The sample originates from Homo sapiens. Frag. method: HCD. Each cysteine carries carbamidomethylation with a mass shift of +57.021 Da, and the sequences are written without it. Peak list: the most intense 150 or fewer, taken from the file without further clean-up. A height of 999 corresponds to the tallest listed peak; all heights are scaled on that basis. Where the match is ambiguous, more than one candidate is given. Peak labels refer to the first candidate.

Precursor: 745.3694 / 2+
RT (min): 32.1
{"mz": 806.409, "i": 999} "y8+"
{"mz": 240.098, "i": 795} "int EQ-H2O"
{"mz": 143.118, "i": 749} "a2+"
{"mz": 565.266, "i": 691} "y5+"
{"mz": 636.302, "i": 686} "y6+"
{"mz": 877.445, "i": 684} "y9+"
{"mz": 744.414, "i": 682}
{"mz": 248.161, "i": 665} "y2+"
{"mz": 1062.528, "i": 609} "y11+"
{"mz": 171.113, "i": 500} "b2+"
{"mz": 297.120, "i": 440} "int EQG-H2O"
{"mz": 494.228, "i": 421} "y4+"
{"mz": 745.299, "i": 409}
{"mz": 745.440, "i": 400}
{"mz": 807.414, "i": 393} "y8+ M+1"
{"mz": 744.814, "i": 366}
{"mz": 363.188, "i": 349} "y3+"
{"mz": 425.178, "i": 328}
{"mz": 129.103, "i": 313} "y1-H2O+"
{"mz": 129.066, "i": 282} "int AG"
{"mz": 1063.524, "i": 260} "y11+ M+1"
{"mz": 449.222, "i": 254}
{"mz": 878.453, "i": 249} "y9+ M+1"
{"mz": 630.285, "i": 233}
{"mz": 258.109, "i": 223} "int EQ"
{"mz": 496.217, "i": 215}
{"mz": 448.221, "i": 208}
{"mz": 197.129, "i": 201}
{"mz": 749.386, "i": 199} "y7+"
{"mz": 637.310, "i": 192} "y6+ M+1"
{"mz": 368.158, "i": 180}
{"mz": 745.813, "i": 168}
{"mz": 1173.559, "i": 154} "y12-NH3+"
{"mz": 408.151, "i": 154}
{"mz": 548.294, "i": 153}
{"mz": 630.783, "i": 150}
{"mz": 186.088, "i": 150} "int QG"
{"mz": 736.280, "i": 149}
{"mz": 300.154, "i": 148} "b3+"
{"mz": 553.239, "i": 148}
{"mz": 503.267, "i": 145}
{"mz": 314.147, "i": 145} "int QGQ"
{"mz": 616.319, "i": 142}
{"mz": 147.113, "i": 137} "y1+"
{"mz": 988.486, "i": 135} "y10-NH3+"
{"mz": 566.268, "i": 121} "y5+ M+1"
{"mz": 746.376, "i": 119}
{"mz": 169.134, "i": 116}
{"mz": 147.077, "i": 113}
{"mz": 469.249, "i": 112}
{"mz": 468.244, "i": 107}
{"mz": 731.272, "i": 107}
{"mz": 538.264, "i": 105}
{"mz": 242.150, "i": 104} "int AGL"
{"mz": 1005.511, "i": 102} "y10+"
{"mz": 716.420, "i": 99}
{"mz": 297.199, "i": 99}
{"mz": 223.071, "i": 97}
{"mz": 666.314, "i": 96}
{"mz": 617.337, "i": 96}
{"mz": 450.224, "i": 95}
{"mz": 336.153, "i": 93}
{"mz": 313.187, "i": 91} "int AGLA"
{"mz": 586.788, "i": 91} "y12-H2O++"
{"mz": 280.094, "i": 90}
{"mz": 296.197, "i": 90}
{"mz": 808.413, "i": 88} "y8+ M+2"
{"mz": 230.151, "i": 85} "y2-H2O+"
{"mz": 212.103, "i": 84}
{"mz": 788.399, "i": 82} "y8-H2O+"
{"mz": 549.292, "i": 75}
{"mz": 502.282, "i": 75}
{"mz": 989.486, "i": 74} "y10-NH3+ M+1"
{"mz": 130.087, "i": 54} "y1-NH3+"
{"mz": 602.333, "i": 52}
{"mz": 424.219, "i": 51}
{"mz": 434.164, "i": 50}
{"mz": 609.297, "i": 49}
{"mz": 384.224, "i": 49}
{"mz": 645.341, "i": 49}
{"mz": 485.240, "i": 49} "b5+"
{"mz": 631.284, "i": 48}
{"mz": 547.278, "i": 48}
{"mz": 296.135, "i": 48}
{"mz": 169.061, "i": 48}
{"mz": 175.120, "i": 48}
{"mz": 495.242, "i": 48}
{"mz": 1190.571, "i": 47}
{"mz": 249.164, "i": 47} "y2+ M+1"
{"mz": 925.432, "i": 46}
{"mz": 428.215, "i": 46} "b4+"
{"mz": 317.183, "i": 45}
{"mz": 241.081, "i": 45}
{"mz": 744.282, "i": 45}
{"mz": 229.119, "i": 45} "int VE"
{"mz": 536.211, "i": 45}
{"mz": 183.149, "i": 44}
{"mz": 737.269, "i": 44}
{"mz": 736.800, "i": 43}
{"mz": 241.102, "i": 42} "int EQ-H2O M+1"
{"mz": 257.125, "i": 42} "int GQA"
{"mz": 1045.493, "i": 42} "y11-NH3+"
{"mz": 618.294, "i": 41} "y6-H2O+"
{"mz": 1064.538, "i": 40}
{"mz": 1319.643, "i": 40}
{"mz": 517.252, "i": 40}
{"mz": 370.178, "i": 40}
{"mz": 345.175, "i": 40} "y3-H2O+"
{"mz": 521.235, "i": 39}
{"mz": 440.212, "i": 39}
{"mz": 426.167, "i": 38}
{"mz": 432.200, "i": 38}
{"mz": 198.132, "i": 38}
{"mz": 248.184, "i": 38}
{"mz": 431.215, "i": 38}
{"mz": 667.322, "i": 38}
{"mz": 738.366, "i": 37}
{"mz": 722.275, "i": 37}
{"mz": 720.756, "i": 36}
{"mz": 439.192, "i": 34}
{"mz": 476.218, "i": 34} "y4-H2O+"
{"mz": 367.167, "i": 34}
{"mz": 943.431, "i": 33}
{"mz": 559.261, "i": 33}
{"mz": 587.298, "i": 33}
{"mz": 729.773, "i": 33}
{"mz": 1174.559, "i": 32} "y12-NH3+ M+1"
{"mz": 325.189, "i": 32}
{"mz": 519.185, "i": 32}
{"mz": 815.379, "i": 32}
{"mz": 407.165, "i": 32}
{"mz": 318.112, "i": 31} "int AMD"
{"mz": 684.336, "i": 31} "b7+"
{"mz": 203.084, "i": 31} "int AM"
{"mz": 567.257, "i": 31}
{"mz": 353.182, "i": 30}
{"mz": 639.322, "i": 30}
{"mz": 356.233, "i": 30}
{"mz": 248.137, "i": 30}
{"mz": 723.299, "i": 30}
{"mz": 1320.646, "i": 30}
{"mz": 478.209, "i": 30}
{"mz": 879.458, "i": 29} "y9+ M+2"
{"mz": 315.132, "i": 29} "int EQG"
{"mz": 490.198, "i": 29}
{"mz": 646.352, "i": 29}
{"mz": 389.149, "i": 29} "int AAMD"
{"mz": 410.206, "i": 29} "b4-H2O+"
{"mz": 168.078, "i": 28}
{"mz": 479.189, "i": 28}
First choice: AVEQGQAGLAAMDTK
Confidence: 0.99
Calculated mass: 1488.7242 Da
Precursor mass error: +0.0 ppm
Cleavages seen: 13 of 14
From protein: Proline dehydrogenase 1, mitochondrial (PRODH, O43272)
Protein positions: 262-276
Stretches of unproven order: A1-V2